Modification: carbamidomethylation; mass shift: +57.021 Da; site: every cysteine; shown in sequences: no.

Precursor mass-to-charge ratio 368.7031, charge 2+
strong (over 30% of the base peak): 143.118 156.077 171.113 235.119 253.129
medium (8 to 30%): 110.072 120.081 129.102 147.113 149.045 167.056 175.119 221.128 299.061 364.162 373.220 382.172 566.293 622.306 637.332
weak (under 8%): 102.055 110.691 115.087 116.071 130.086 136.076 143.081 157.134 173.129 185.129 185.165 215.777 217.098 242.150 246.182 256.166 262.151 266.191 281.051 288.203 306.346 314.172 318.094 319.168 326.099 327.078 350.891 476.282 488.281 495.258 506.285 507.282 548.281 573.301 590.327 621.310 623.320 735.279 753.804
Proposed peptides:
1. VAAIEPH, 99%
Mods: none; Theoretical neutral mass: 735.3915 Da; Error: +0.1 ppm; Bonds covered: 6 of 6; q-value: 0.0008; Protein match: Conserved protein (Rv1232c, O86315); Position in protein: 64-70; Protein's organism: Mycobacterium tuberculosis; Cleavage: one end was not made by the enzyme
Annotated peaks: 253.129 [y2] | 143.118 [a2] | 235.119 [y2-H2O] | 171.113 [b2] | 156.077 [y1] | 566.293 [y5] | 637.332 [y6] | 110.072 [Imm-H] | 364.162 [y3-H2O] | 382.172 [y3] | 157.134 [int(AI-CO)] | 185.129 [int(AI)] | 495.258 [y4] | 256.166 [int(AAI)] | 242.150 [b3] | 314.172 [int(AIE)] | 102.055 [Imm-E] | 115.087 [int(AA-CO)] | 548.281 [y5-H2O] | 319.168 [y6 2+] | 143.081 [int(AA)]

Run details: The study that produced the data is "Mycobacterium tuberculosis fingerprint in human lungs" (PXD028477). Organisms in this study: Homo sapiens and Mycobacterium tuberculosis H37Rv. Proteins were cut into peptides with trypsin. Source instrument: Q Exactive HF-X.